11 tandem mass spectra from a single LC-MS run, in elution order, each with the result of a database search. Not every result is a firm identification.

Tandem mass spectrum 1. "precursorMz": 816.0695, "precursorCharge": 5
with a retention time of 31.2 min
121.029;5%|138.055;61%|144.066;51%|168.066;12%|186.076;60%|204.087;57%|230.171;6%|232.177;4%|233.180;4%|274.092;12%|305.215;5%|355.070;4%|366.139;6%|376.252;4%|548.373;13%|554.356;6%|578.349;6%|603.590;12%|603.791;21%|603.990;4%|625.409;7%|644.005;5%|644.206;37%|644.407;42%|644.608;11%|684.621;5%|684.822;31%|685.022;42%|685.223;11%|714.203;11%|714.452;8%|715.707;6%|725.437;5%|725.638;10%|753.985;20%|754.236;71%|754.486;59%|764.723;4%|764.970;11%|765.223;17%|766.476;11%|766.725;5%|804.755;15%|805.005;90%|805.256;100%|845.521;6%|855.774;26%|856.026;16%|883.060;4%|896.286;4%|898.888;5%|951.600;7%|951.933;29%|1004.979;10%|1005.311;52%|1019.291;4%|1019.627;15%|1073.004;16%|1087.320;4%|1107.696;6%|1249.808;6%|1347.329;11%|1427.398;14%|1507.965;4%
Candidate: no reliable match

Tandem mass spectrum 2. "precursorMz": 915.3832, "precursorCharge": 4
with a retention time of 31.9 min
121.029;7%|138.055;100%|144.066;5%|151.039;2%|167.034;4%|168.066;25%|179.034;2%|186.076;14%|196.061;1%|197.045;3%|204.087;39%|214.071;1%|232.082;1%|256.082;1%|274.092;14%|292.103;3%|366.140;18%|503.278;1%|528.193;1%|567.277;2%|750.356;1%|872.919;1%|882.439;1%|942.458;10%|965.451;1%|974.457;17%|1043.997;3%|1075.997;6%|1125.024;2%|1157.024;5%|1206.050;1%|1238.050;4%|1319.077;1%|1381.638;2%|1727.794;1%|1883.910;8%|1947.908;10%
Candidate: no peptide assigned

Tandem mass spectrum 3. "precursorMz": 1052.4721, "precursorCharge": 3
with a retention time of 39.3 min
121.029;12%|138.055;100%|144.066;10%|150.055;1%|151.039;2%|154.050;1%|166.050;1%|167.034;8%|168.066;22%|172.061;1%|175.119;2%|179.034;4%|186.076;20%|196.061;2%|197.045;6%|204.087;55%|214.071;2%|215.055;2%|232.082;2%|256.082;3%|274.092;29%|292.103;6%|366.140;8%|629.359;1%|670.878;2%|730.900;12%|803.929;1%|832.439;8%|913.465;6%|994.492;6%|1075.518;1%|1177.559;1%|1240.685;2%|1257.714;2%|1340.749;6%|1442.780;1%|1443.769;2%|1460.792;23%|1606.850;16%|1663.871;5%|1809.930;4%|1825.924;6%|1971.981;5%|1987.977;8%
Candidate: unidentified

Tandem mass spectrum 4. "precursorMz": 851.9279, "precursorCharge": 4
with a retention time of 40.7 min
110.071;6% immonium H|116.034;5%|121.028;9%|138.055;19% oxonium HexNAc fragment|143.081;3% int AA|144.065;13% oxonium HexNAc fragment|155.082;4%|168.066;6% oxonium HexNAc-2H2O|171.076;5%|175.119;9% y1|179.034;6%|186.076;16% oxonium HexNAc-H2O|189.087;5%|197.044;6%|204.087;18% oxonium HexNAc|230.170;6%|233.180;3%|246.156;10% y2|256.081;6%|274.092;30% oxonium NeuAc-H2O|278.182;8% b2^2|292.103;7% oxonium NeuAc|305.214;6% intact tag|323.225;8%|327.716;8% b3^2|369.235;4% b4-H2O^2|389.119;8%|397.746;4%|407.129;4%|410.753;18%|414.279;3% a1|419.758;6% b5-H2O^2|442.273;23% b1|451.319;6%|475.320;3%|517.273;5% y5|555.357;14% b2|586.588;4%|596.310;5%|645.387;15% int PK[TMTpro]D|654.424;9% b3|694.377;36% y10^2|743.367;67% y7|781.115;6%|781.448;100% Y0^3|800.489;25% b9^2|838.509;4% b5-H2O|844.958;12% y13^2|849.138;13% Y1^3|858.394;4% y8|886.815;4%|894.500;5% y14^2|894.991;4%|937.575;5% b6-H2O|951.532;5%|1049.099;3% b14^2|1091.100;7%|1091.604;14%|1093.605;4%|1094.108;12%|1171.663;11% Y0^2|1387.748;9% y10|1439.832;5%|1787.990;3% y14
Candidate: [TMTpro]-HLVTTVPK[TMTpro]DPEAAEAR and O-linked sugar of composition HexNAc3Hex1NeuAc1 (+1062.386 Da), position not fixed by the fragments
ID confidence: probable

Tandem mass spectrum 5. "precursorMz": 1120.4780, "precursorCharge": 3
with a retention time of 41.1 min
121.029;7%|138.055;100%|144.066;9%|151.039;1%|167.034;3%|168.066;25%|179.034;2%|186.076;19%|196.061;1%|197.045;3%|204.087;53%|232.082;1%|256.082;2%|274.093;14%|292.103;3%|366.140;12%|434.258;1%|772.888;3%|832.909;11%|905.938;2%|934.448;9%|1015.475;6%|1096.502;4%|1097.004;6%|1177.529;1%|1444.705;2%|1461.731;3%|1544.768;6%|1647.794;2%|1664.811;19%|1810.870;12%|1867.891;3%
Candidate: unassigned

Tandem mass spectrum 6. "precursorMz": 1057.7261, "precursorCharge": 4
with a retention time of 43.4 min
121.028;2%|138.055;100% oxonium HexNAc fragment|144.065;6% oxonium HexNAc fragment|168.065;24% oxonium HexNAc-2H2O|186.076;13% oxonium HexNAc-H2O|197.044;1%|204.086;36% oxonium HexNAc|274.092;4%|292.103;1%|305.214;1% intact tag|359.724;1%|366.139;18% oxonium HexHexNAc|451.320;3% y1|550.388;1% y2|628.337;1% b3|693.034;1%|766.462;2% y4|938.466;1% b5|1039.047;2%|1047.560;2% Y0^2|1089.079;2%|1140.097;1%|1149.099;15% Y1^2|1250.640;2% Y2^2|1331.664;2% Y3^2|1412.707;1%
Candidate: [TMTpro]-EGHFYYNISEVK[TMTpro] plus an N-glycan near 2134 Da; its composition is open
ID confidence: probable

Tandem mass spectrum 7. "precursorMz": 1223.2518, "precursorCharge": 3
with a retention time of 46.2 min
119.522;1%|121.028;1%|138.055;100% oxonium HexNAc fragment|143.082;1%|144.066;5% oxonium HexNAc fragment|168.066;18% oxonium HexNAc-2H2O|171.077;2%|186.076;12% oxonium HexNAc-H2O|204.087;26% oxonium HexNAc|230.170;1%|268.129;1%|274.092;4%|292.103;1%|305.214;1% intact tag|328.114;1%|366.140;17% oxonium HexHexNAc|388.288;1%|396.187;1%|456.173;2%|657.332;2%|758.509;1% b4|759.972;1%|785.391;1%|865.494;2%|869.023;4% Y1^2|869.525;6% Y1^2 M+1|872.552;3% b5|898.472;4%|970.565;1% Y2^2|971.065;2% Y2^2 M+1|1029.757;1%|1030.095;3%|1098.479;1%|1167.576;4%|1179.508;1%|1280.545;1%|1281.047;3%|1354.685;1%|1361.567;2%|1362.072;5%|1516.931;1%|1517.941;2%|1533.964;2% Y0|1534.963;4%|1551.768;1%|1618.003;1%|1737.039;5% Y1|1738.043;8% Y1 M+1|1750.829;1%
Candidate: [TMTpro]-LLNINPNK[TMTpro] plus an N-glycan near 2134 Da; its composition is open
ID confidence: probable

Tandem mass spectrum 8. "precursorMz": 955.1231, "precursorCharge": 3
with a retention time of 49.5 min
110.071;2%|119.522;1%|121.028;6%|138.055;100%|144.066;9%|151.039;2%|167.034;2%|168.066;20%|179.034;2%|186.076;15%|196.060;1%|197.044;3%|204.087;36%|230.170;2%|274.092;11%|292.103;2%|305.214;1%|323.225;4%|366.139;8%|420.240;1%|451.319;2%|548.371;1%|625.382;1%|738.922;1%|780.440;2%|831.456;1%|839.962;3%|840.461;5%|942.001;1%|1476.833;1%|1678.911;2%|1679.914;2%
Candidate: none found

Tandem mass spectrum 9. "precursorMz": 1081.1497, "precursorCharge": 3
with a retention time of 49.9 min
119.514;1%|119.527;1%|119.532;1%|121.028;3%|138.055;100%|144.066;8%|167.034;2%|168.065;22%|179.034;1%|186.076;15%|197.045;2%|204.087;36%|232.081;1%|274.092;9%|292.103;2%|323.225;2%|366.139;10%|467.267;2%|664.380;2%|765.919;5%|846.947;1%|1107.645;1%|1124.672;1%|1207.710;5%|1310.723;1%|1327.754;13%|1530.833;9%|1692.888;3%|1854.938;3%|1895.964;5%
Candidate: unidentified

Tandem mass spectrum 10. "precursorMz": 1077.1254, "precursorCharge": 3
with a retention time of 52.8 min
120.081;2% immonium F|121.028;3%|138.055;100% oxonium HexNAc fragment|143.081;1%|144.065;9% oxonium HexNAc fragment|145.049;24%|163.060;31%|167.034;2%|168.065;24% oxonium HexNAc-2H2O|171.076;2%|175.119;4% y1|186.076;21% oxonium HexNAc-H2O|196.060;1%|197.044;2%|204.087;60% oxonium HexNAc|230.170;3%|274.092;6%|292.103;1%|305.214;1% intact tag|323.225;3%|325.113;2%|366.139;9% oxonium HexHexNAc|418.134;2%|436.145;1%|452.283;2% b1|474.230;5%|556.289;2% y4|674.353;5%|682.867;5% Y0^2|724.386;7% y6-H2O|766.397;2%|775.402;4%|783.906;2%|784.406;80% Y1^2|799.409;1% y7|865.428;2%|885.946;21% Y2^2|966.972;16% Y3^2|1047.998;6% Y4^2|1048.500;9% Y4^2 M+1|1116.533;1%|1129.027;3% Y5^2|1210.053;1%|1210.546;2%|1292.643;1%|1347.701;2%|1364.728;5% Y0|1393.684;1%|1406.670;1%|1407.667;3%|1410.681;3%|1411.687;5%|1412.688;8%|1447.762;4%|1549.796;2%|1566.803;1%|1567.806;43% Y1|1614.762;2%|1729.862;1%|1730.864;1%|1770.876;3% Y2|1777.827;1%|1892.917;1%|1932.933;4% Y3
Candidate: [TMTpro]-FNGSVSFFR, glycosylated (about 1865 Da of glycan, composition uncertain)
ID confidence: probable

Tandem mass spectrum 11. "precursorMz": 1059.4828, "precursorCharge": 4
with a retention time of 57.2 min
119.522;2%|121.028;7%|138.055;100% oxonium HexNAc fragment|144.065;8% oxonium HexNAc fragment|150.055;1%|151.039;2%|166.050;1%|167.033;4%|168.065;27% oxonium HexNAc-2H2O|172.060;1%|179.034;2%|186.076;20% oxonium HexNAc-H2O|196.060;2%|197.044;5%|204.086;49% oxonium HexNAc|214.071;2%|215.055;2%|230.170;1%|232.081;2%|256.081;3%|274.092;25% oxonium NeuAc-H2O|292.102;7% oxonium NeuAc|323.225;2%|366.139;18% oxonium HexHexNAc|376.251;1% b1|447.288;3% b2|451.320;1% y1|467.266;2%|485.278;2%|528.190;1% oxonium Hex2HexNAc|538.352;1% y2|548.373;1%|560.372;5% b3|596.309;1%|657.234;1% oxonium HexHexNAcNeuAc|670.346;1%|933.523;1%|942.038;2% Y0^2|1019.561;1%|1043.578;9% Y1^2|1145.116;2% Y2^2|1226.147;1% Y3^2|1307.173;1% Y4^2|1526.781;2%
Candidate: [TMTpro]-AAIPSALDTNSSK[TMTpro], glycosylated (about 2352 Da of glycan, composition uncertain)
ID confidence: probable

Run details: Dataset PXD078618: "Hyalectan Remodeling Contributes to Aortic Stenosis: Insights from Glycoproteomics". The sample was sourced from Homo sapiens. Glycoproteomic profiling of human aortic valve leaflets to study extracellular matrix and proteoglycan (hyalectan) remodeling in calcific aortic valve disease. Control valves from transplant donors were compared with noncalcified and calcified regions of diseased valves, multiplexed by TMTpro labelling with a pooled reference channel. Peptides were generated by digestion with trypsin. Measured on Orbitrap Ascend (HCD).